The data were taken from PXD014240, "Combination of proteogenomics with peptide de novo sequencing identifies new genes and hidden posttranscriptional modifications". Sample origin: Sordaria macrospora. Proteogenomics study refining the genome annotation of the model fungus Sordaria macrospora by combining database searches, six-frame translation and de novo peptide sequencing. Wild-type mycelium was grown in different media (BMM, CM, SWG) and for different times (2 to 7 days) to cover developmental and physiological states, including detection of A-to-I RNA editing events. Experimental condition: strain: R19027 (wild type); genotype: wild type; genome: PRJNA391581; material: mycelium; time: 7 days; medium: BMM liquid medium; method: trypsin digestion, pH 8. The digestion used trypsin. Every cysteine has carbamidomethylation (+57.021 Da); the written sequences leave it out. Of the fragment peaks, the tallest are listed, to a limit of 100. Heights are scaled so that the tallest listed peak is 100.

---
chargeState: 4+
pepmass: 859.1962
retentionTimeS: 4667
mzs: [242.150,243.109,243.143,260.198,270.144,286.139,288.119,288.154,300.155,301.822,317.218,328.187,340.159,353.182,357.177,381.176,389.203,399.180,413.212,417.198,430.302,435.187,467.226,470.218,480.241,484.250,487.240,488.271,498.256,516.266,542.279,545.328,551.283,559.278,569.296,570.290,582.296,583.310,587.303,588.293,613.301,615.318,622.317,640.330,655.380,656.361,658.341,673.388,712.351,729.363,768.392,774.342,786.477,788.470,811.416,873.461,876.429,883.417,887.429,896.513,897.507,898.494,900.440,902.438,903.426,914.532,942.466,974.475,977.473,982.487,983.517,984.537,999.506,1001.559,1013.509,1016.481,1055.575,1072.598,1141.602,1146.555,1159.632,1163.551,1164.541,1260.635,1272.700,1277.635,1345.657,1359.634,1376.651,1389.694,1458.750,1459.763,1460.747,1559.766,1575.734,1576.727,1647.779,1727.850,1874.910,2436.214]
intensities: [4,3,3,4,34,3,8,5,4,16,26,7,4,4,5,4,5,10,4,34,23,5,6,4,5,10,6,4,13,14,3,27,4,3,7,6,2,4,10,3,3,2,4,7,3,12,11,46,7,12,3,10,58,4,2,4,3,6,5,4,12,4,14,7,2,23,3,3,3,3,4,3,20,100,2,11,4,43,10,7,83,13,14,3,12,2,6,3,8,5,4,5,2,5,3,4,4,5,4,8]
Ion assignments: {"int. QL": 242.150, "int. QN": 243.109, "int. NK": 243.143, "y2": 260.198, "b3-H2O": 270.144, "int. DLG": 286.139, "int. TGE": 288.119, "b3": 288.154, "int. EVA": 300.155, "y3": 317.218, "y6-H2O 2+": 328.187, "int. PNGA": 340.159, "int. LQD": 357.177, "a4": 389.203, "b4-H2O": 399.180, "int. AQNV": 413.212, "b4": 417.198, "y4": 430.302, "int. FTGE": 435.187, "a5": 488.271, "b5-H2O": 498.256, "b5": 516.266, "y5": 545.328, "b6-H2O": 569.296, "b6": 587.303, "b7-H2O": 640.330, "y6-H2O": 655.380, "y6-NH3": 656.361, "b7": 658.341, "y6": 673.388, "b8-H2O": 768.392, "y7": 786.477, "b9-NH3": 883.417, "y8-H2O": 896.513, "y8-NH3": 897.507, "b9": 900.440, "y8": 914.532, "b10-NH3": 982.487, "y9-NH3": 984.537, "b10": 999.506, "y9": 1001.559, "y10-NH3": 1055.575, "y10": 1072.598, "y11": 1159.632, "b12": 1260.635, "y12": 1272.700, "y28 2+": 1459.763, "b17": 1727.850, "b18": 1874.910}
Peptide matches: {"STVEVAAQNVFNKPNGAFTGEISASQLQDLGIK": "99%"}
Formula: C150H241N41O51
Error: +0.9 ppm
Matched intensity: 73%
Protein: Triosephosphate isomerase (SMACR_02004, A0A8S8ZJU5)
Protein's organism: Sordaria macrospora
Order not shown by the fragments: S1-V3, Q8-N9, F11-N12, K13-A17, T19-E21, I32-K33